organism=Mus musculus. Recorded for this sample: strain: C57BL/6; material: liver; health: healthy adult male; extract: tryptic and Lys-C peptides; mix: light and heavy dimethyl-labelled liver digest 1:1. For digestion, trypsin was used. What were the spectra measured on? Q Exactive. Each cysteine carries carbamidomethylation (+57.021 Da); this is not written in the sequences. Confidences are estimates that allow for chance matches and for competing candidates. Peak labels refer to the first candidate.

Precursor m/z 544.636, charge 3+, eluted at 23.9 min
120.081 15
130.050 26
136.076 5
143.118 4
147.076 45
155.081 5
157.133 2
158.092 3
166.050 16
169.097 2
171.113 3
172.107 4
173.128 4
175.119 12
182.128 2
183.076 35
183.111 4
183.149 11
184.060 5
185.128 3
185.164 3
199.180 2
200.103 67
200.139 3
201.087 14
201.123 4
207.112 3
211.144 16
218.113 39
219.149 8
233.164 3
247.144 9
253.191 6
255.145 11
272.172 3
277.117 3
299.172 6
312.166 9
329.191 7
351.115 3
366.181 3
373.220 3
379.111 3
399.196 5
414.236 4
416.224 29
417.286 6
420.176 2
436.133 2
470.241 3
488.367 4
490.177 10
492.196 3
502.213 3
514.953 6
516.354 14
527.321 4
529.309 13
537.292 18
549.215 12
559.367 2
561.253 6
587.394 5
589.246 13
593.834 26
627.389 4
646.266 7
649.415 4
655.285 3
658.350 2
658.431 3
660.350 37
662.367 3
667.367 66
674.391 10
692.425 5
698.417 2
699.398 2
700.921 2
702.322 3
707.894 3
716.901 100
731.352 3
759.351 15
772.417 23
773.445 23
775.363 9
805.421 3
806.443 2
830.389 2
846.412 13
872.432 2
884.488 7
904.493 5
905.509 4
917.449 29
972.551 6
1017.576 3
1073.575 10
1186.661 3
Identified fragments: 175.119 [y1 +R], 272.172 [y2 +P], 329.191 [y3 +G], 416.224 [y4 +S], 529.309 [y5 +L], 660.350 [y6 +M], 846.412 [y8 +AD], 917.449 [y9 +A], 1073.575 [y10 +K(+28.03)], 537.292 [y10++], 1186.661 [y11 +L], 593.834 [y11++], 667.367 [y12++ +F], 716.901 [y13++ +V], 200.103 [b2 +AQ], 299.172 [b3 +V], 972.551 [b9], 158.092 [y1-NH3], 255.145 [y2-NH3], 312.166 [y3-NH3], 399.196 [y4-NH3], 707.894 [y13-H2O++], 772.417 [y14-NH3++], 183.076 [b2-NH3], 698.417 [b6-NH3], 172.107 [a2], 155.081 [GP internal], 173.128 [LS-CO internal], 183.111 [LS-H2O internal], 201.123 [LS internal], 219.149 [VF-CO internal], 247.144 [VF internal], 414.236 [K(+28.03)AAD internal], 417.286 [FLK(+28.03) internal], 516.354 [VFLK(+28.03) internal], 120.081 [F immonium]
Candidate sequences:
  AQVFLK(+28.03)AADMLSGPR [90%]
Modifications: dimethylation on K6 | Share of listed intensity explained: 59% | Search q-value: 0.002 | Source protein: Delta-1-pyrroline-5-carboxylate dehydrogenase, mitochondrial (Aldh4a1, Q8CHT0) | Position in protein: 124-138 | Neutral mass: 1630.886 Da | Residues whose order the peaks leave open: A1-Q2, A8-D9